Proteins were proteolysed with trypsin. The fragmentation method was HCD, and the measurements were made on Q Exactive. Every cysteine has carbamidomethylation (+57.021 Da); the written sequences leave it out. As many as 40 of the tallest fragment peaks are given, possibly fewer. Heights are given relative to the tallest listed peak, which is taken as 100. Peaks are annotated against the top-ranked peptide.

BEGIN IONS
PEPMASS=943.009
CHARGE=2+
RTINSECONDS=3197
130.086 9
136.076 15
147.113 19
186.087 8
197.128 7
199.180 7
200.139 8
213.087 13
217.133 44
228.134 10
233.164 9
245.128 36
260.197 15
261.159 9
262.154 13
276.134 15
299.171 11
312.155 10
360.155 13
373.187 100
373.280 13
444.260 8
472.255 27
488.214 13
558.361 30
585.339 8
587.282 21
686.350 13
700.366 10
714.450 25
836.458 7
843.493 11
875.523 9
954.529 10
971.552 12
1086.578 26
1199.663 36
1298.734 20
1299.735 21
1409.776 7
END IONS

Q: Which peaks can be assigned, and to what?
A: 147.113 [y1], 260.197 [y2], 373.280 [y3], 558.361 [y5], 714.450 [y7], 843.493 [y8], 971.552 [y9], 1086.578 [y10], 1199.663 [y11], 1298.734 [y12], 312.155 [b3], 587.282 [b5], 686.350 [b6], 130.086 [y1-NH3], 954.529 [y9-NH3], 299.171 [internal-GQL], 360.155 [internal-DPF], 373.187 [internal-PFQ], 472.255 [internal-PFQV], 488.214 [internal-DPFQ], 585.339 [internal-PFQVL], 700.366 [internal-PFQVLD], 1299.735 [y12 isotope]

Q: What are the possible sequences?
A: VDPFQVLDQEGVGQLIK
Match confidence: high, 99%
Could also be: none

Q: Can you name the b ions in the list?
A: b3, b5 and b6.

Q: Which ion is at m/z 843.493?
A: m/z 843.493 is due to y8, that is, the last 8 residues (EGVGQLIK), charge 1+.

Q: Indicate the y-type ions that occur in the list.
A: y1, y2, y3, y5, y7, y8, y9, y10, y11 and y12.